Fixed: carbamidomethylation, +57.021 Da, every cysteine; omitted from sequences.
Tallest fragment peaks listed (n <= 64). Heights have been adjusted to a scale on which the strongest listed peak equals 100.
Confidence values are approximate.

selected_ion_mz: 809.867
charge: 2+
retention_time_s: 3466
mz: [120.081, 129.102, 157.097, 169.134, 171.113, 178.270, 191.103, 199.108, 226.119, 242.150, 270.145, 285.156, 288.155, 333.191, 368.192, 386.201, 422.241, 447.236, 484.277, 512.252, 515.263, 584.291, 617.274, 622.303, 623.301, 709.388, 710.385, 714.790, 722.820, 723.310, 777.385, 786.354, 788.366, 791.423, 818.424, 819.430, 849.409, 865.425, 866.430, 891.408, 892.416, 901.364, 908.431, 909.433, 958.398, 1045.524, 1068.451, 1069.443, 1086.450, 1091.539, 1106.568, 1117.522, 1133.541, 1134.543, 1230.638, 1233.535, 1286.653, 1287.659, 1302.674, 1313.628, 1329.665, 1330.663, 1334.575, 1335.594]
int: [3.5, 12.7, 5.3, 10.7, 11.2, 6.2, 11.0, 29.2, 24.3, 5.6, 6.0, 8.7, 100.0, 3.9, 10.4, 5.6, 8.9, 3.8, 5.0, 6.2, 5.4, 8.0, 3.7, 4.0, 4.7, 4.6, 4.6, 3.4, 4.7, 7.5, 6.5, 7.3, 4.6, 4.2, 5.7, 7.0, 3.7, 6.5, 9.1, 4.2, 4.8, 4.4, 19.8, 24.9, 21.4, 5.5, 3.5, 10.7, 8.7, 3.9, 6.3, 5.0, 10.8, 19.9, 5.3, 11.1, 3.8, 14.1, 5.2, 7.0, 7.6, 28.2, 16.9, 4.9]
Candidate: [Carbamyl]-IQTFQGDSDHNWK
Est. probability: 0.90
Next best: none found
Chemical formula: C70H99N21O24; Matched intensity: 26%; Cleavages seen: 10 of 12; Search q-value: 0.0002; Stretches of unproven order: S8-D9, W12-K13
Identified fragments:
| m/z | ion |
|---|---|
| 120.081 | Imm-F |
| 129.102 | a1 |
| 157.097 | b1 |
| 285.156 | b2 |
| 333.191 | y2 |
| 368.192 | b3-H2O |
| 386.201 | b3 |
| 447.236 | y3 |
| 515.263 | b4-H2O |
| 584.291 | y4 |
| 617.274 | y10^2 |
| 722.820 | y12-H2O^2 |
| 723.310 | y12-NH3^2 |
| 786.354 | y6 |
| 901.364 | y7 |
| 958.398 | y8 |
| 1068.451 | y9-H2O |
| 1069.443 | y9-NH3 |
| 1086.450 | y9 |
| 1233.535 | y10 |
| 1334.575 | y11 |

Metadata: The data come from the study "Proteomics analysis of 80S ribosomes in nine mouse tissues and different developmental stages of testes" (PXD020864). The sample was taken from Mus musculus. Experimental condition: material: kidney; time: adult; extract: 80S ribosome (monosome) proteins. Proteolysis: trypsin. The mass spectrometer used was Orbitrap Fusion Lumos, with HCD as the fragmentation method.